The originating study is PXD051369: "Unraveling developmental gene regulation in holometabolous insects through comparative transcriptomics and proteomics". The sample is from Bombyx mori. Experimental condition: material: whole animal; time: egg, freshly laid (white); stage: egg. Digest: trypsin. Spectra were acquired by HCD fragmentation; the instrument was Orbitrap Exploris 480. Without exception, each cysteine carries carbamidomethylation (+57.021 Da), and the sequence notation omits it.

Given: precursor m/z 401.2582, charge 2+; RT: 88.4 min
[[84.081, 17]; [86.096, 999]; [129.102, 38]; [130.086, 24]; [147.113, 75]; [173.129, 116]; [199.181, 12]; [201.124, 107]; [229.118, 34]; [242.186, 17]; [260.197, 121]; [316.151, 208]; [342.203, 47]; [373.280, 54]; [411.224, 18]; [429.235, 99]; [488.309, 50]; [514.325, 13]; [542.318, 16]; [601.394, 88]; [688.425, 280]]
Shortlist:
- ISLDILK | 0.95
Molecular formula: C37H68N8O11
Calculated mass: 800.5008 Da
Precursor mass error: +1.4 ppm
Explained intensity: 100%
Backbone bonds with an ion: 6 of 6
Order taken from the database: none
Fragment assignments: {"147.11": "y1", "260.20": "y2", "373.28": "y3", "488.31": "y4", "601.39": "y5", "688.43": "y6", "201.12": "b2", "429.24": "b4", "542.32": "b5", "129.10": "y1-H2O", "130.09": "y1-NH3", "242.19": "y2-H2O", "411.22": "b4-H2O", "173.13": "a2", "514.33": "a5", "229.12": "internal-LD", "316.15": "internal-SLD", "342.20": "internal-LDI", "84.08": "Imm-K-NH3", "86.10": "Imm-L/I"}